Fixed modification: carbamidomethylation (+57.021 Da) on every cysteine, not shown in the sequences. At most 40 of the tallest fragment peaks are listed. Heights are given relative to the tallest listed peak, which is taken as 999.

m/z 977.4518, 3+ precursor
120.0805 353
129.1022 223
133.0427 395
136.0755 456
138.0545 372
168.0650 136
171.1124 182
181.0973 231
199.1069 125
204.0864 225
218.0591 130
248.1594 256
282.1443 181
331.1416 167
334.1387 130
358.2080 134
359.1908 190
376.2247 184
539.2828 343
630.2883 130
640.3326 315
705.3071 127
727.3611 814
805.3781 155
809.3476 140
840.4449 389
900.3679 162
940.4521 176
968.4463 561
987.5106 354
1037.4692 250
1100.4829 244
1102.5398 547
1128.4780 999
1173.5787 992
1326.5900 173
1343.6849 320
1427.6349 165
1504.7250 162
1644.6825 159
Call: LDERFGSYCPTTCGIADFLSTYQTK
Reliability: 0.99
Alternative assignments: none
Modified residues: only the fixed ones | Molecular formula: C128H192N32O43S2 | Precursor mass error: +2.5 ppm | Matched intensity: 86% | Bonds covered: 16 of 24 | Protein: Fibrinogen gamma chain (FGG, P02679) | Organism: Homo sapiens | Neutral mass: 2929.334 Da | Termini: one end was not made by the enzyme
Assignments: {"y2": 248.1594, "y3": 376.2247, "y4": 539.2828, "y5": 640.3326, "y6": 727.3611, "y7": 840.4449, "y8": 987.5106, "y9": 1102.5398, "y10": 1173.5787, "y12": 1343.6849, "b7": 805.3781, "b8": 968.4463, "b9": 1128.4780, "b11": 1326.5900, "b12": 1427.6349, "b14": 1644.6825, "y1-H2O": 129.1022, "y3-H2O": 358.2080, "y3-NH3": 359.1908, "b12-H2O(2+)": 705.3071, "a8": 940.4521, "a9": 1100.4829, "int. GI": 171.1124, "int. PT-H2O": 181.0973, "int. PT": 199.1069, "int. CG": 218.0591, "int. CGI": 331.1416, "int. ADF": 334.1387, "int. PTTCGI": 630.2883, "imm F": 120.0805, "imm C(cam)": 133.0427, "imm Y": 136.0755}

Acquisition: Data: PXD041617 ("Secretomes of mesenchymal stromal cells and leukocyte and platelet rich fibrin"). Source species: Homo sapiens. Sample details: material: L-PRF conditioned medium; extract: conditioned medium, 3 kDa ultrafiltration. The peptides result from digestion with trypsin. Which instrument and fragmentation? LTQ Orbitrap Elite and HCD.